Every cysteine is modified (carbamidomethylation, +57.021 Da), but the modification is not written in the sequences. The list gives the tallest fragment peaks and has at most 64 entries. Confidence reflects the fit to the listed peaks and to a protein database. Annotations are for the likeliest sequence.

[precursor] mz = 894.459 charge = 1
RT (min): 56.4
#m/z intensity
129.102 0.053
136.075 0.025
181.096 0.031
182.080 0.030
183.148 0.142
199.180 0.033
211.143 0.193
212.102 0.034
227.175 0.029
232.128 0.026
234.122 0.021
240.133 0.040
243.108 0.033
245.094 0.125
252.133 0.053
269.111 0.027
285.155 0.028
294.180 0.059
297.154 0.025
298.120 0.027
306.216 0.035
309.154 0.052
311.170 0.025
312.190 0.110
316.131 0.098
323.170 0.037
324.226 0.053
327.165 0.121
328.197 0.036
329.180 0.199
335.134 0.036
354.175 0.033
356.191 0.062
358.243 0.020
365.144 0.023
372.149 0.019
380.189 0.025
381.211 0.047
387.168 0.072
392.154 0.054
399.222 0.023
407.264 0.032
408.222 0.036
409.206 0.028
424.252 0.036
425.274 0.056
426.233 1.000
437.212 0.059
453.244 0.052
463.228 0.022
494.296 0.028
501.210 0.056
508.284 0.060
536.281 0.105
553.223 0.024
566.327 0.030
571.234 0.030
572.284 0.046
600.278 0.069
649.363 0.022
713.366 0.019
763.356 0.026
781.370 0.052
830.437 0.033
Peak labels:
136.075	Imm-Y
182.080	y1
183.148	a2
211.143	b2
269.111	y2
324.226	b3
365.144	y4-H2O
407.264	b4-H2O
425.274	b4
494.296	b5-H2O
553.223	y6-H2O
571.234	y6
763.356	y8-H2O
781.370	y8
Leading candidate: LPITSGGSY
Probability: 99%
PTMs: none
Molecular formula: C40H63N9O14
Bond coverage: 6 of 8
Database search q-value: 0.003
Measured neutral mass: 893.452 Da

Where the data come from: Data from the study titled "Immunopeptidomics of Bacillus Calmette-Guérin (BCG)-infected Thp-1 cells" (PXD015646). Experimental condition: organism: Homo sapiens infected with Mycobacterium bovis BCG; strain: THP-1; material: macrophage-like cells (PMA-differentiated); treatment: infection with BCG-GFP; extract: HLA class I-bound peptides (W6/32 immunoprecipitation); fraction: pooled even HPLC fractions. The peptides were measured without protease digestion. What were the spectra measured on? Orbitrap Fusion Lumos.